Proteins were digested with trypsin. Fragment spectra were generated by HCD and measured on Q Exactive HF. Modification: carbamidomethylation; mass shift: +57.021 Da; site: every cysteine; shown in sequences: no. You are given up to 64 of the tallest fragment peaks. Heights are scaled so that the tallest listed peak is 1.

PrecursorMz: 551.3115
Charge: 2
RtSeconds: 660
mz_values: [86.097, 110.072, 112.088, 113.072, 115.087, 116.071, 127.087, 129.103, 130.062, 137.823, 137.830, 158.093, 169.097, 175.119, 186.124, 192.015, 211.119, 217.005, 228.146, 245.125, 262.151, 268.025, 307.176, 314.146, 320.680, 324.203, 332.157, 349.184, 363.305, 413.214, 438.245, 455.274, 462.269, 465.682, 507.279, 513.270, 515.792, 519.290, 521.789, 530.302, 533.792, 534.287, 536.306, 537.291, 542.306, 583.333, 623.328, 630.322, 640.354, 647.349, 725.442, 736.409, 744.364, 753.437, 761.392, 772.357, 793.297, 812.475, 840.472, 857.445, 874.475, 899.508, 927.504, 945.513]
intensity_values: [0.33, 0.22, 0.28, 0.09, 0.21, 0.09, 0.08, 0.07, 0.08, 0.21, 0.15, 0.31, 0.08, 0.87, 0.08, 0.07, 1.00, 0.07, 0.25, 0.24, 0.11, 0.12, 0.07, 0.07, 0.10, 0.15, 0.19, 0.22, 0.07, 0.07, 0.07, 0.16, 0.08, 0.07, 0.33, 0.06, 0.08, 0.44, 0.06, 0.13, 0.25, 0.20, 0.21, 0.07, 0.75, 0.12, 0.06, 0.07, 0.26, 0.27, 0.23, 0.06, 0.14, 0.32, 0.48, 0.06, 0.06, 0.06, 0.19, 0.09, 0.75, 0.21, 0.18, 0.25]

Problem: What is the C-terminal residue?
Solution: R (arginine).

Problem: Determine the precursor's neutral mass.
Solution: Multiplying (m/z − 1.00728) by 2 gives a neutral mass of 1100.608 Da.

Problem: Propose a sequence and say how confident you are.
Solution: ARLNQGLSSR
ID confidence: 99%

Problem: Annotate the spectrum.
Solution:
86.10  L/I immonium
112.09  R-NH3 immonium
158.09  y_1-NH3
175.12  y_1
211.12  b_2-NH3
228.15  b_2
245.13  y_2-NH3
262.15  y_2
320.68  b_6^2+
324.20  b_3-NH3
332.16  y_3-NH3
349.18  y_3
413.21  internal LNQG
438.25  b_4-NH3
455.27  b_4
462.27  y_4
507.28  y_9-NH3^2+
515.79  y_9^2+
519.29  y_5
542.31  precursor-H2O^2+
583.33  b_5
623.33  b_6-NH3
630.32  y_6-NH3
640.35  b_6
647.35  y_6
725.44  a_7
736.41  b_7-NH3
744.36  y_7-NH3
753.44  b_7
761.39  y_7
812.48  a_8
840.47  b_8
857.45  y_8-NH3
874.48  y_8
899.51  a_9
927.50  b_9